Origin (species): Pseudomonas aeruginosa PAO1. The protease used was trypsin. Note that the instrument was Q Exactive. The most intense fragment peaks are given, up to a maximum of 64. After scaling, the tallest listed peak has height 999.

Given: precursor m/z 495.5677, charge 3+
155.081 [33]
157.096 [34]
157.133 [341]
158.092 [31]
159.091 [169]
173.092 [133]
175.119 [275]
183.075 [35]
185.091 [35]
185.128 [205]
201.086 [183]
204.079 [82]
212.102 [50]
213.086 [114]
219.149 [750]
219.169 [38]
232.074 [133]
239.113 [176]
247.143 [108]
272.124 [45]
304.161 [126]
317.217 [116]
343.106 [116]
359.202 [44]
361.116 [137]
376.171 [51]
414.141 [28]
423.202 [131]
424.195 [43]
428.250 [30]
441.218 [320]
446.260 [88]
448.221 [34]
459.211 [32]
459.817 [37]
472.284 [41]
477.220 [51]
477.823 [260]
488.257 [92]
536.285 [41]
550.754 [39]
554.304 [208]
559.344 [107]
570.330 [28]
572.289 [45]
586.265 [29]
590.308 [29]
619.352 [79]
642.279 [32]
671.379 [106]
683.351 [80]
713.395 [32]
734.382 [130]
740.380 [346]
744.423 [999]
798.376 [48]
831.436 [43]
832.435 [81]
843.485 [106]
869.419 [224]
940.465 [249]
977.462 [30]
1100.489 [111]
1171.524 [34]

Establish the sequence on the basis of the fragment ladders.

The precursor m/z of 495.5677 at charge 3+ translates to a neutral mass of 1483.681 Da.

y fragments, read from the C-terminus, starting with one water and one proton (19.018):
y1 175.119: +156.101 = R
y2 304.161: +129.042 = E
y3 441.218: +137.057 = H
y4 554.304: +113.086 = L/I
y5 740.380: +186.076 = W
y6 869.419: +129.039 = E
y7 940.465: +71.046 = A
y8 1100.489: +160.024 = C(+57.02)
y9 1171.524: +71.035 = A
Last y -> MH+ (whole peptide): 313.16 = a gap, not read here

Together the steps give [313.16]AC(+57.02)AEWLHER, with each open stretch written as its mass. Read L as L or I.

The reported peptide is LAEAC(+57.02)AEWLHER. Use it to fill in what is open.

313.16 Da is LAE, whose residues add up to 313.164.
The whole peptide comes to 1483.688 Da, against 1483.681 measured.

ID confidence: high, 99%
Annotation:
ion	m/z
a2	157.133
y1-NH3	158.092
imm W	159.091
y1	175.119
b2	185.128
int. AEA	272.124
y2	304.161
int. EAC(+57.02)-H2O	343.106
int. EAC(+57.02)	361.116
y3-H2O	423.202
y3-NH3	424.195
y3	441.218
y4-H2O	536.285
y8++	550.754
y4	554.304
y9++	586.265
y10-NH3++	642.279
y5	740.380
y6	869.419
y7	940.465
y8	1100.489
y9	1171.524
Looks chimeric with: FVGQLEGLK, 2+, precursor 495.78. Ions: b2 247.143, y3 317.217, y4 446.260, y5 559.344, y7 744.423, y8 843.485